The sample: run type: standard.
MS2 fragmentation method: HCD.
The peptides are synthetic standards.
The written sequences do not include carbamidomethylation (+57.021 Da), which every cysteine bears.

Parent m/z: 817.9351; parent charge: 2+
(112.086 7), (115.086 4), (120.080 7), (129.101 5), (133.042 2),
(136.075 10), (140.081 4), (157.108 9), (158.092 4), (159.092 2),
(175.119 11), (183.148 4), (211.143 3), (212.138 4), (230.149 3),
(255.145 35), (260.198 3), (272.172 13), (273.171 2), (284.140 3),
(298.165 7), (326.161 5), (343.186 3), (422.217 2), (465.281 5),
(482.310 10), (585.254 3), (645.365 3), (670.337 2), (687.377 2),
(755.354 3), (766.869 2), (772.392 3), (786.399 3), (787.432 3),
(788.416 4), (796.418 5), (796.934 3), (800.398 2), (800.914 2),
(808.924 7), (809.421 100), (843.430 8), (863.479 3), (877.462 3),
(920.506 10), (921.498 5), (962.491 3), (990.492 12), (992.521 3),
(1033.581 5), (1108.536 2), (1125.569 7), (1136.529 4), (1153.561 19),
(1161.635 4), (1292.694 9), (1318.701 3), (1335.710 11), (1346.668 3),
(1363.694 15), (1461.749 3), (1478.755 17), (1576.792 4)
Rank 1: RWMQLGAFYPLPR
Match probability: 99%
Molecular formula: C78H115N21O16S | Calculated monoisotopic mass: 1633.8551 Da | Explained intensity: 79% | Backbone bonds with an ion: 11 of 12 | Observed mass: 1633.856 Da
Annotated peaks:
(112.086 7) (immonium R-NH3), (115.086 4) (unknown), (120.080 7) (immonium F), (129.101 5) (unknown), (133.042 2) (unknown),
(136.075 10) (immonium Y), (140.081 4) (unknown), (157.108 9) (y1-H2O), (158.092 4) (y1-NH3), (159.092 2) (immonium W),
(175.119 11) (y1), (183.148 4) (internal PL-CO), (211.143 3) (internal PL), (212.138 4) (unknown), (230.149 3) (unknown),
(255.145 35) (y2-NH3), (260.198 3) (unknown), (272.172 13) (y2), (273.171 2) (unknown), (284.140 3) (unknown),
(298.165 7) (unknown), (326.161 5) (b2-NH3), (343.186 3) (b2), (422.217 2) (b7²⁺), (465.281 5) (y4-NH3),
(482.310 10) (y4), (585.254 3) (b4-NH3), (645.365 3) (y5), (670.337 2) (unknown), (687.377 2) (unknown),
(755.354 3) (b6-NH3), (766.869 2) (unknown), (772.392 3) (b6), (786.399 3) (unknown), (787.432 3) (unknown),
(788.416 4) (unknown), (796.418 5) (unknown), (796.934 3) (unknown), (800.398 2) (unknown), (800.914 2) (unknown),
(808.924 7) (parent-H2O²⁺), (809.421 100) (parent-NH3²⁺), (843.430 8) (b7), (863.479 3) (y7), (877.462 3) (unknown),
(920.506 10) (y8), (921.498 5) (unknown), (962.491 3) (unknown), (990.492 12) (b8), (992.521 3) (unknown),
(1033.581 5) (y9), (1108.536 2) (unknown), (1125.569 7) (a9), (1136.529 4) (b9-NH3), (1153.561 19) (b9),
(1161.635 4) (y10), (1292.694 9) (y11), (1318.701 3) (unknown), (1335.710 11) (unknown), (1346.668 3) (b11-NH3),
(1363.694 15) (b11), (1461.749 3) (y12-NH3), (1478.755 17) (y12), (1576.792 4) (unknown)